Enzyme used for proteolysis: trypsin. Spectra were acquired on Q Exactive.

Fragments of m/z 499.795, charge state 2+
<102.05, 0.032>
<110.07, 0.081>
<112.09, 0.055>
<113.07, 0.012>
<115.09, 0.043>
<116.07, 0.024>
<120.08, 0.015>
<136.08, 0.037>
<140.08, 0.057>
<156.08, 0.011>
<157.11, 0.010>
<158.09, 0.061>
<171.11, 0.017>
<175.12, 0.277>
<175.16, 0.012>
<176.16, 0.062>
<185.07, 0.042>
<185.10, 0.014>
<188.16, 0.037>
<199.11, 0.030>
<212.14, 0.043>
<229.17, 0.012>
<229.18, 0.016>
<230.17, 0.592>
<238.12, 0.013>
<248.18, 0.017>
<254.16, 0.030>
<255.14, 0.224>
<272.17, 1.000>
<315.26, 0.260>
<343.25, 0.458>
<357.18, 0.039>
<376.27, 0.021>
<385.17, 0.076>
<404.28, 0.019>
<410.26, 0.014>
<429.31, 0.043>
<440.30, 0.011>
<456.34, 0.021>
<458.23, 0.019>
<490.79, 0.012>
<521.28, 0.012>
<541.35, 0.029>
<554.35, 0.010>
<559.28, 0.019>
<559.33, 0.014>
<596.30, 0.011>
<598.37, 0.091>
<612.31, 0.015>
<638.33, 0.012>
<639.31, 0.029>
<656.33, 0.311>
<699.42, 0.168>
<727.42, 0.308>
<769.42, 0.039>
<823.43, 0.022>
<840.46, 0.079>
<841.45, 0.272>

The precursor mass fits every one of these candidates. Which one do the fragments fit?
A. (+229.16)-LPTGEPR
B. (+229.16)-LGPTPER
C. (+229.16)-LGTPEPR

(+229.16)-LPTGEPR, listed as A. Matched ions (b and y): 10 for A, 4 for B and 6 for C.

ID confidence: firm
Annotation:
102.05: immonium E
112.09: immonium R-NH3
157.11: y1-H2O
158.09: y1-NH3
171.11: internal PT-CO
175.12: y1
199.11: internal PT
230.17: tag ion
254.16: y2-H2O
255.14: y2-NH3
272.17: y2
315.26: a1
343.25: b1
385.17: internal PTGE
440.30: b2
458.23: y4
490.79: p-H2O²⁺
541.35: b3
559.28: y5
598.37: b4
638.33: y6-H2O
639.31: y6-NH3
656.33: y6
699.42: a5
727.42: b5